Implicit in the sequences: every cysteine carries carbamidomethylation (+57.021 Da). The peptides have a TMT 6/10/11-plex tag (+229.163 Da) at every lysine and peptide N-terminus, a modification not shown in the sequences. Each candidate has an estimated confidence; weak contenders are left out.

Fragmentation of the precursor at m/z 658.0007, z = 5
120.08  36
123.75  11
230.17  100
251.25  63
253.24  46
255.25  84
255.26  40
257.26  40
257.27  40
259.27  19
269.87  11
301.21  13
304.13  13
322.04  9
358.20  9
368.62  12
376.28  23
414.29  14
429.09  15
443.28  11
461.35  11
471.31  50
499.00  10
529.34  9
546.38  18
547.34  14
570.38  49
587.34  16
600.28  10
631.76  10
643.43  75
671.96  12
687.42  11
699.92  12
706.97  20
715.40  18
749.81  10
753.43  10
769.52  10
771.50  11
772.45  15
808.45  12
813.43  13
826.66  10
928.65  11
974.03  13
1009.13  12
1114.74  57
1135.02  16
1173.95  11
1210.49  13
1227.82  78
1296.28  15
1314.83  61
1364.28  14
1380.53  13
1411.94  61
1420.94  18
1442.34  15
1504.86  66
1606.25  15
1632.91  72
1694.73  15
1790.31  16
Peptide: AIGVSNFNKDQIEAILNKPGLK
Probability correct: 0.99
Also possible: none
Formula: C138[13C]16H257N33[15N]4O40
Precursor error: +1.2 ppm
Intensity explained: 47%
Bond coverage: 12 of 21
Species: Cyprinodon variegatus
Order not fixed by the main ion series: S5-D10, I12-E13, A14-I15, N17-K18, G20-L21
Fragment annotation: {"376.28": "y1", "546.38": "y3", "643.43": "y4", "1114.74": "y6", "1227.82": "y7", "1411.94": "y9", "301.21": "b1", "414.29": "b2", "471.31": "b3", "570.38": "b4", "1504.86": "b10", "1632.91": "b11", "753.43": "b6-H2O", "808.45": "b11-NH3²⁺", "587.34": "int NKD", "715.40": "int NKDQ", "120.08": "Imm-F", "230.17": "intact tag"}

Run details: Biological source: Cyprinodon variegatus. The sample: run type: fraction series; material: liver; sex: male; TMT mix: 5 ethinyl estradiol 100 ng/L pools and 5 solvent control (DMSO) pools; time: 7 days exposure. Digest: trypsin. Data acquired on LTQ Orbitrap Elite.